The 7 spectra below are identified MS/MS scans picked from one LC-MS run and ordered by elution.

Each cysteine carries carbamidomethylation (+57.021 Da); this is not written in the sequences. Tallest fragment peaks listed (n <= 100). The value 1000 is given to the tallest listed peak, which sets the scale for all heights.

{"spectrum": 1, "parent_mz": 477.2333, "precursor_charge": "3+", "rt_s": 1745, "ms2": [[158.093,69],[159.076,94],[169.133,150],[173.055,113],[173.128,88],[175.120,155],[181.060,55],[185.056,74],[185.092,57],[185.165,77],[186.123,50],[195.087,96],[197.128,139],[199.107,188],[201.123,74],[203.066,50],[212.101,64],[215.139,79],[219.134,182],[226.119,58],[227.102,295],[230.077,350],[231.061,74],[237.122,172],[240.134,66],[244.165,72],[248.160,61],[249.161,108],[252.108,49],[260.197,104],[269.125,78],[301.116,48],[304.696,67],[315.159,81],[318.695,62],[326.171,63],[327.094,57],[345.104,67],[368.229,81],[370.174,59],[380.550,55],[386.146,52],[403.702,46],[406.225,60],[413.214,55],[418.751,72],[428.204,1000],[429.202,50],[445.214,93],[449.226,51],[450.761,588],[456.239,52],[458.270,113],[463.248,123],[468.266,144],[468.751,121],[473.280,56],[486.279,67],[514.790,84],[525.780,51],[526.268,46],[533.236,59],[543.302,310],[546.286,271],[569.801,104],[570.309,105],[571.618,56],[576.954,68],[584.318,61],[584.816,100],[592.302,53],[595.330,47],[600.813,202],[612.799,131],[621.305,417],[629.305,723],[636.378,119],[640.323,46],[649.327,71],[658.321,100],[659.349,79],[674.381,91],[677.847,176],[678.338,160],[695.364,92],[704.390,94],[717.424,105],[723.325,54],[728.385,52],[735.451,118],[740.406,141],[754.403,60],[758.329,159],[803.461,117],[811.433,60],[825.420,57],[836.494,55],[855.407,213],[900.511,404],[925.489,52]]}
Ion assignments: y2 = 260.197, y6 = 704.390, y7 = 803.461, y8 = 900.511, y8^2 = 450.761, y9^2 = 486.279, y10^2 = 514.790, y11^2 = 543.302, y12^2 = 600.813, y13^2 = 658.321, b3 = 230.077, b4 = 345.104, y12-NH3^2 = 592.302, y13-H2O^2 = 649.327, b4-H2O = 327.094, b12-H2O^2 = 533.236, internal-GAP = 226.119, internal-DGGA = 301.116
Rank 1: GGDDGGAPVDKNSLK
P(correct): 99%
Calculated mass: 1428.6845 Da
Cleavages seen: 9 of 14
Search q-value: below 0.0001
Protein: WD repeat-containing protein 81 (Wdr81, A0A9J7GD94)
Measured neutral mass: 1428.678 Da
Order not shown by the fragments: D10-S13, L14-K15

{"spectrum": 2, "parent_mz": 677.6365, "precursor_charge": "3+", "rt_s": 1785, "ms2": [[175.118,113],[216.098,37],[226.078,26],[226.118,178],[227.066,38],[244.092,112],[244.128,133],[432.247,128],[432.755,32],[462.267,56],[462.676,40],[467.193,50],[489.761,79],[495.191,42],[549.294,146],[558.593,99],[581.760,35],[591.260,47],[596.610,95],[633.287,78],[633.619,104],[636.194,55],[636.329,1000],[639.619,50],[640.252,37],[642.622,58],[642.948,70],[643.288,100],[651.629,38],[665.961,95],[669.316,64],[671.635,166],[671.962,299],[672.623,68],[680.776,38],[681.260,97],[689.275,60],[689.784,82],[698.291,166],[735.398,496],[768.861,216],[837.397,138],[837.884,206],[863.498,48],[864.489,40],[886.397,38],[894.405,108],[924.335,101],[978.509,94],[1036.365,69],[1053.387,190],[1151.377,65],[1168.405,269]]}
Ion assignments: y1 = 175.118, y4 = 462.267, y5 = 549.294, y6 = 636.329, y7 = 735.398, y8 = 863.498, y8^2 = 432.247, y9 = 978.509, y9^2 = 489.761, y14^2 = 768.861, y15^2 = 837.397, y15^3 = 558.593, y16^2 = 894.405, y16^3 = 596.610, b2 = 244.092, b4 = 495.191, b6 = 681.260, b8 = 924.335, b8^2 = 462.676, b9 = 1053.387, b10 = 1168.405, b12^2 = 698.291, b2-H2O = 226.078, b2-NH3 = 227.066, b9-NH3 = 1036.365, b10-NH3 = 1151.377, b11-NH3^2 = 640.252, b12-H2O^2 = 689.275, b12-NH3^2 = 689.784, a2 = 216.098, prec-H2O^3 = 671.635, prec-NH3^3 = 671.962, internal-DK = 244.128
Rank 1: DQNHGENEEDKVSSSSLR
P(correct): 99%
Calculated mass: 2029.8937 Da
Cleavages seen: 12 of 17
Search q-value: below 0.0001
Protein: Bifunctional coenzyme A synthase (Coasy, G3HLX5)
Measured neutral mass: 2029.888 Da
Order not shown by the fragments: D1-Q2, G5-E6, N7-E8, S15-L17

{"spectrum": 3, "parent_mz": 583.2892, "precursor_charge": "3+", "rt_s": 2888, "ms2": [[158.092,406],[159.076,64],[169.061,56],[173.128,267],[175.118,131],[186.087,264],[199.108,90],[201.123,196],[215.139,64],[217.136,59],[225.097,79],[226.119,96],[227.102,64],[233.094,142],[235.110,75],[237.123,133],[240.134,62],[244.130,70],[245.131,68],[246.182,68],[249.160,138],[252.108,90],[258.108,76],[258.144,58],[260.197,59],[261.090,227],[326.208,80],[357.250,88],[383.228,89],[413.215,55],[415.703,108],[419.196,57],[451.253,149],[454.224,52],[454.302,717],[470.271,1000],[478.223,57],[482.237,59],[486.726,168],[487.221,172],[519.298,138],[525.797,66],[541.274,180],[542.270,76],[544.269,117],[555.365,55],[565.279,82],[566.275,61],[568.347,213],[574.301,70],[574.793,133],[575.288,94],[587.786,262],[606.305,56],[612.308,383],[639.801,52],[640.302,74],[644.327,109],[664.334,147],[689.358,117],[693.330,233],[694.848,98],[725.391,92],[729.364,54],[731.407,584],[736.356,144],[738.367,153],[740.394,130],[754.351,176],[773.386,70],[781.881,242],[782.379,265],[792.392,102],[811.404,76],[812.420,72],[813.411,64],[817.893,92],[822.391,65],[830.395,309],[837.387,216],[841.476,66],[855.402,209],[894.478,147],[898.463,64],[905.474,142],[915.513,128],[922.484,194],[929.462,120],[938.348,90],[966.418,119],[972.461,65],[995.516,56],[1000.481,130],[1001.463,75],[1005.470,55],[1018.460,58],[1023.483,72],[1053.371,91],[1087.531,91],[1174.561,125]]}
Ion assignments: y3 = 413.215, y5 = 541.274, y6 = 612.308, y7 = 725.391, y8 = 812.420, y9 = 972.461, y9^2 = 486.726, y13^2 = 736.356, y14^2 = 817.893, b8 = 1023.483, y2-H2O = 258.144, y9-NH3^2 = 478.223, b8-H2O = 1005.470, b14-H2O^2 = 792.392, a2 = 249.160
Rank 1: IYKEIECSIAGAHEK
P(correct): 90%
Calculated mass: 1746.8611 Da
Cleavages seen: 8 of 14
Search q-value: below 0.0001
Measured neutral mass: 1746.846 Da
Order not shown by the fragments: K3-E6, G11-A12, H13-K15

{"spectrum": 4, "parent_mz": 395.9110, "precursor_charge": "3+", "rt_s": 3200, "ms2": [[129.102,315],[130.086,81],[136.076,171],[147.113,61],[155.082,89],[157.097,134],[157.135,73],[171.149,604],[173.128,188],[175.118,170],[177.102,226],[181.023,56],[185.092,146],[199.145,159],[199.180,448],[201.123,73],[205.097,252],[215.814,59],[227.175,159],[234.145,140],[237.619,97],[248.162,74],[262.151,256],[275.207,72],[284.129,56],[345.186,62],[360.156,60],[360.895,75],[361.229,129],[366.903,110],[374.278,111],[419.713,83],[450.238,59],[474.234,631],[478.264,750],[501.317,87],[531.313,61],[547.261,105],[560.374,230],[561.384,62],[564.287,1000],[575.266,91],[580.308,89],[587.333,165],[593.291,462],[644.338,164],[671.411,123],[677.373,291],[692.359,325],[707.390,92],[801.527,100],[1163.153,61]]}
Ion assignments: y1 = 147.113, y2 = 275.207, y3 = 374.278, y5 = 560.374, y7 = 801.527, y9^2 = 501.317, y10^3 = 366.903, b2 = 185.092, y1-H2O = 129.102, y1-NH3 = 130.086, y6-NH3 = 671.411, a2 = 157.097
Rank 1: SPSLLQSVVKK
P(correct): 90%
Calculated mass: 1184.7129 Da
Cleavages seen: 7 of 10
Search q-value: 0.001
Measured neutral mass: 1184.711 Da
Order not shown by the fragments: S3-L4, L5-Q6, S7-V8

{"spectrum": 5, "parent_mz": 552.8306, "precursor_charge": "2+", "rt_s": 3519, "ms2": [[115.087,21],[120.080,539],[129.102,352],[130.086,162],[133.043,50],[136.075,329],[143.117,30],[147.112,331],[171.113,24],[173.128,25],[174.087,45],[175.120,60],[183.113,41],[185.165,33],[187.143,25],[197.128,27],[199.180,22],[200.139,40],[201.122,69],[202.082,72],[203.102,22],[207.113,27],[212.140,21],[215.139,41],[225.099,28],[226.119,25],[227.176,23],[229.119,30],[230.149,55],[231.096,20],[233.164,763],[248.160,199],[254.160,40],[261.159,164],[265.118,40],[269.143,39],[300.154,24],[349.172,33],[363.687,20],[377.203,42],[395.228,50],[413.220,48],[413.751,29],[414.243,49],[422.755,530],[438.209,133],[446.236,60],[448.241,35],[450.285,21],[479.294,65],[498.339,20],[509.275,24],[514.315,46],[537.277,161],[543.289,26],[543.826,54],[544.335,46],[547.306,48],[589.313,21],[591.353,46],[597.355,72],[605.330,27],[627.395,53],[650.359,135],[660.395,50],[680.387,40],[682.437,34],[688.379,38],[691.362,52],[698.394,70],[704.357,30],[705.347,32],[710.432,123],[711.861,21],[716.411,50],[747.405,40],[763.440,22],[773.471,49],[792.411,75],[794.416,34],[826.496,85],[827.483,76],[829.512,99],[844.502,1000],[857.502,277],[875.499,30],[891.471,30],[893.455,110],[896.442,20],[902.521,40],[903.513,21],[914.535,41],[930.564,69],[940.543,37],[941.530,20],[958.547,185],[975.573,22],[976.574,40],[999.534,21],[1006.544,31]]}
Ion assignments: y1 = 147.112, y2 = 248.160, y3 = 395.228, y5 = 591.353, y7 = 844.502, y7^2 = 422.755, y8^2 = 479.294, b2 = 261.159, b4 = 514.315, b6 = 710.432, b7 = 857.502, b8 = 958.547, y1-H2O = 129.102, y1-NH3 = 130.086, y2-H2O = 230.149, y7-H2O = 826.496, y7-NH3 = 827.483, y7-H2O^2 = 413.751, y7-NH3^2 = 414.243, b8-H2O = 940.543, b8-NH3 = 941.530, a2 = 233.164, a6 = 682.437, a7 = 829.512, prec-H2O^2 = 543.826, internal-PV = 197.128, internal-PR = 254.160, internal-PRPVFT = 698.394, Imm-F = 120.080
Rank 1: FLPRPVFTK
P(correct): 99%
Calculated mass: 1103.6492 Da
Cleavages seen: 6 of 8
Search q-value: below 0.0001
Measured neutral mass: 1103.647 Da
Order not shown by the fragments: P3-R4, P5-V6
Likely also present: HSNVVILTTSNITEK (3+), giving b2 = 225.099, y3 = 377.203, b4 = 438.209, b5 = 537.277, b6 = 650.359, y6 = 691.362, b7 = 763.440, y7 = 792.411, y8 = 893.455, y9 = 1006.544

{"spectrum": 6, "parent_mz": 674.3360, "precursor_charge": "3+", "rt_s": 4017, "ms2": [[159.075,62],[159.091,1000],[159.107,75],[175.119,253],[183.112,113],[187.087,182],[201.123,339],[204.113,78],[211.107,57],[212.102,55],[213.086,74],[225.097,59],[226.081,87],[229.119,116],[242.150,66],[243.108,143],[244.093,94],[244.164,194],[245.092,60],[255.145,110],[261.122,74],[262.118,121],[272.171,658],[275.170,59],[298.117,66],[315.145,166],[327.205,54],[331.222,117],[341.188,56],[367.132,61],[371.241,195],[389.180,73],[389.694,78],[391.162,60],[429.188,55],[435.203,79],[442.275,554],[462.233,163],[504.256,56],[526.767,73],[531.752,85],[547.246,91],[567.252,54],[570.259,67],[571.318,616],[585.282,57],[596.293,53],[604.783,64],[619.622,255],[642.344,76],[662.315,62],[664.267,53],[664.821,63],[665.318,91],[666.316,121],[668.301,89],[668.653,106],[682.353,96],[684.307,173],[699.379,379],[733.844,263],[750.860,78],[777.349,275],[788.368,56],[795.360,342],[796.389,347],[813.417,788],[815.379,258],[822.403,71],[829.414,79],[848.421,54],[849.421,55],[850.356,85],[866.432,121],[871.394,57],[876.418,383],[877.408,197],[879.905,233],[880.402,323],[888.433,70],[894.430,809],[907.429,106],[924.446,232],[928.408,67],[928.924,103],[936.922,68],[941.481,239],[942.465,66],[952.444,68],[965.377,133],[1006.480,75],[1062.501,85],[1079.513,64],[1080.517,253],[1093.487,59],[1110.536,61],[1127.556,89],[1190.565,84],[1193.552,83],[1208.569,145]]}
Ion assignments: y1 = 175.119, y2 = 272.171, y3 = 371.241, y4 = 442.275, y5 = 571.318, y6 = 699.379, y7 = 813.417, y8 = 941.481, y9 = 1127.556, b2 = 229.119, b7 = 795.360, b8 = 894.430, b9 = 1080.517, b10 = 1208.569, b10^2 = 604.783, y2-NH3 = 255.145, y6-NH3 = 682.353, y6-H2O^2 = 341.188, y7-NH3 = 796.389, y8-NH3 = 924.446, y8-H2O^2 = 462.233, y9-NH3 = 1110.536, y13-NH3^2 = 788.368, y15-NH3^2 = 888.433, b2-H2O = 211.107, b6-H2O = 662.315, b7-H2O = 777.349, b7-H2O^2 = 389.180, b8-H2O = 876.418, b8-NH3 = 877.408, b9-H2O = 1062.501, b9-H2O^2 = 531.752, b10-H2O = 1190.565, a2 = 201.123, a8 = 866.432, prec-NH3^3 = 668.653, internal-QN = 243.108, internal-WQ = 315.145, internal-HND = 367.132, internal-WQN = 429.188, Imm-W = 159.091
Rank 1: EVSLHNDVWQNQEAVPR
P(correct): 90%
Calculated mass: 2019.9763 Da
Cleavages seen: 11 of 16
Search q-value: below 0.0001
Protein: Golgi integral membrane protein 4 (Golim4, G3HQ97)
Measured neutral mass: 2019.986 Da
Order not shown by the fragments: E1-V2, S3-D7

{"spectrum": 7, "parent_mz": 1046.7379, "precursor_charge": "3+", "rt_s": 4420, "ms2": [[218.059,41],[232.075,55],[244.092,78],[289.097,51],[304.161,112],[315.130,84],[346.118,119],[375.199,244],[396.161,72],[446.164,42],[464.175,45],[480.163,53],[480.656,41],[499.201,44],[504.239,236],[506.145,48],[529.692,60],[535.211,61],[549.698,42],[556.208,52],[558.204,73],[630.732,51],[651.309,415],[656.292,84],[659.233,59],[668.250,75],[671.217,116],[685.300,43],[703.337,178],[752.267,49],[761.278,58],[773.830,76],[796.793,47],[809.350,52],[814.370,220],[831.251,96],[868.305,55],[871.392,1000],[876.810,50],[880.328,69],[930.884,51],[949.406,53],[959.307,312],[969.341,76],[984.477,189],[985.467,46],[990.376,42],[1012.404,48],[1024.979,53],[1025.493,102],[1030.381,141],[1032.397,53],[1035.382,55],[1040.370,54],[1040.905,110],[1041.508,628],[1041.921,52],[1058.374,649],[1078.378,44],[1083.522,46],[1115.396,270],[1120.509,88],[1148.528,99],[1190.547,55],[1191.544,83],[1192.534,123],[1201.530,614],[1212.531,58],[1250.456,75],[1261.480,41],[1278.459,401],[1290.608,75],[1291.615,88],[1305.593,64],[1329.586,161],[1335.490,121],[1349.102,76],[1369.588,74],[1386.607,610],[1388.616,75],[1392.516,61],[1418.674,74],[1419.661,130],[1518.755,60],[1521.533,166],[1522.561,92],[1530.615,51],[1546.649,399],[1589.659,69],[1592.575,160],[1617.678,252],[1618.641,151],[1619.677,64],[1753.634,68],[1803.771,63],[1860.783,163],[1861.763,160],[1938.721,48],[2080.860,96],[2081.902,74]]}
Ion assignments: y2 = 304.161, y3 = 375.199, y4 = 504.239, y5 = 651.309, y6 = 814.370, y7 = 871.392, y8 = 984.477, y9 = 1041.508, y10 = 1201.530, y11 = 1329.586, y12 = 1386.607, y13 = 1546.649, y13^2 = 773.830, y14 = 1617.678, y14^2 = 809.350, y16 = 1803.771, y17 = 1860.783, y17^2 = 930.884, y18^2 = 1012.404, y19 = 2080.860, b5 = 396.161, b7 = 671.217, b8 = 831.251, b9 = 959.307, b9^2 = 480.163, b10 = 1058.374, b10^2 = 529.692, b11 = 1115.396, b11^2 = 558.204, b12 = 1278.459, b13 = 1335.490, b13^2 = 668.250, b14 = 1392.516, b15 = 1521.533, b15^2 = 761.278, b16 = 1592.575, b16^2 = 796.793, b17^2 = 876.810, b19^2 = 969.341, y11-H2O^2 = 656.292, y12-NH3 = 1369.588, y12-NH3^2 = 685.300, y19-NH3^2 = 1032.397, b10-H2O = 1040.370, b11-NH3^2 = 549.698, b12-H2O^2 = 630.732, b13-H2O^2 = 659.233, b15-H2O^2 = 752.267, b17-NH3^2 = 868.305, a10 = 1030.381, internal-CG = 218.059, internal-AC = 232.075, internal-GGE = 244.092, internal-CQ = 289.097, internal-GGEA = 315.130, internal-CGQ = 346.118, internal-CGQC = 506.145
Rank 1: GGSGHCDCQVGYGGEACGQCGLGYFEAER
P(correct): 99%
Calculated mass: 3137.2120 Da
Cleavages seen: 22 of 28
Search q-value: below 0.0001
Protein: protein disulfide-isomerase (Creld1, G3GX32)
Measured neutral mass: 3137.192 Da
Order not shown by the fragments: G1-H5, C6-D7, E28-R29

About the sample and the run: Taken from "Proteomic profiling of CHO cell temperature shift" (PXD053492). Organism of origin: Cricetulus griseus. Cells were lysed in RIPA buffer with sonication, then digested with trypsin by semi-automated SP3. Peptides were separated by nano C18 reversed-phase LC with a 150 min gradient and analysed by Orbitrap DDA (top 20 HCD) in positive mode. Sample details: strain: CHO-K1 (monoclonal antibody producing); material: cells; medium: SFM-II; treatment: 37 °C (no shift). Enzymatic digestion was performed using trypsin. The instrument was Orbitrap Eclipse, and the fragmentation method was HCD.